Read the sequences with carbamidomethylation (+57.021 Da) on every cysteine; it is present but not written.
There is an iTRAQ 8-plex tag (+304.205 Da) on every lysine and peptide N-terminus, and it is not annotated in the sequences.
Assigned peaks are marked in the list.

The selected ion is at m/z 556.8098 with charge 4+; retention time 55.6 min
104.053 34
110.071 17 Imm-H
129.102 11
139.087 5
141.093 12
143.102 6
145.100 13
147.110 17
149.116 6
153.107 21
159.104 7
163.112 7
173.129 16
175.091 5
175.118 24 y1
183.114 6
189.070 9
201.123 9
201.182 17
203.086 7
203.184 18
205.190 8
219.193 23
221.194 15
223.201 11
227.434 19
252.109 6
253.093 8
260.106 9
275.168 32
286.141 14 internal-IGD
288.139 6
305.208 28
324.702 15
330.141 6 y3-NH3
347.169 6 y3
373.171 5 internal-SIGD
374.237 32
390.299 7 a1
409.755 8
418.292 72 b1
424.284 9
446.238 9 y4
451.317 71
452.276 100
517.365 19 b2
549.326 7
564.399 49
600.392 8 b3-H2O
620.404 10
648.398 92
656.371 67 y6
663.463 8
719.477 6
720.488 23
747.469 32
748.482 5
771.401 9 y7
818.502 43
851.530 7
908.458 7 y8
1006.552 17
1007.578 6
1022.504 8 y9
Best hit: LVTSIGDIVNHDPIVGDR
Confidence in the match: firm, 99%
Modified residues: only the fixed ones
Formula: C90[13C]7H162N27[15N]O31
Intensity explained: 23%
Bonds covered: 9 of 17
Measured neutral mass: 2223.210 Da
Residues whose order the peaks leave open: T3-V9, P13-I14, G16-D17
Looks chimeric with: FPVVAMGVLK (3+, m/z 557.01): y1 451.317, y2 564.399, b3 648.398, y4 720.488, b4 747.469, b5 818.502, y5 851.530

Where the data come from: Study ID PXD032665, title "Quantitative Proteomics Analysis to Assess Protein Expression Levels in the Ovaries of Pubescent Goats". Sample origin: Capra hircus. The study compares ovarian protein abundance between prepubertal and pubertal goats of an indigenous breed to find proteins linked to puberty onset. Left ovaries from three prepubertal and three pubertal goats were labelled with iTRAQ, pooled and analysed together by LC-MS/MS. Recorded for this sample: strain: Anhui white goat; material: ovary; itraq mix: prepubertal and pubertal ovaries. Protein cleavage by trypsin. The instrument used was Q Exactive HF.